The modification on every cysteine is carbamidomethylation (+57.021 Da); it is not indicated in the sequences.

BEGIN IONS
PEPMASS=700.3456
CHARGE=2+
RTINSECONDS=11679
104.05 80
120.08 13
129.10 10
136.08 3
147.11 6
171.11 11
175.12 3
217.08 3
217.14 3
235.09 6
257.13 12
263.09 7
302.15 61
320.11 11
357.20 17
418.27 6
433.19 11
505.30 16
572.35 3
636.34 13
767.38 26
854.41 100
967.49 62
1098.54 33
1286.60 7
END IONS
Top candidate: LGMMLSMMSGTIK, 0.99
Monoisotopic mass: 1398.6743 Da | Precursor mass error: +1.7 ppm | Backbone bonds with an ion: 10 of 12 | Taxon: Pseudomonas putida | Neutral mass: 1398.677 Da
Interpreted peaks: y1 +K 147.11, y4 +GTI 418.27, y5 +S 505.30, y6 +M 636.34, y7 +M 767.38, y8 +S 854.41, y9 +L 967.49, y10 +M 1098.54, y12 +GM 1286.60, b2 +LG 171.11, b3 +M 302.15, b4 +M 433.19, y1-H2O 129.10, int MM-CO 235.09, int MM 263.09, int GMM 320.11, Imm-M 104.05

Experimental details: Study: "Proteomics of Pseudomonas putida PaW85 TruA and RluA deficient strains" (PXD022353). Organism: Pseudomonas putida KT2440. Sample conditions: strain: PaW85 (KT2440 isogenic); material: whole cells; genotype: truA deletion; medium: M9 glucose + casamino acids; time: mid-log phase. Digestion protease: trypsin. Instrument for these spectra: LTQ Orbitrap XL.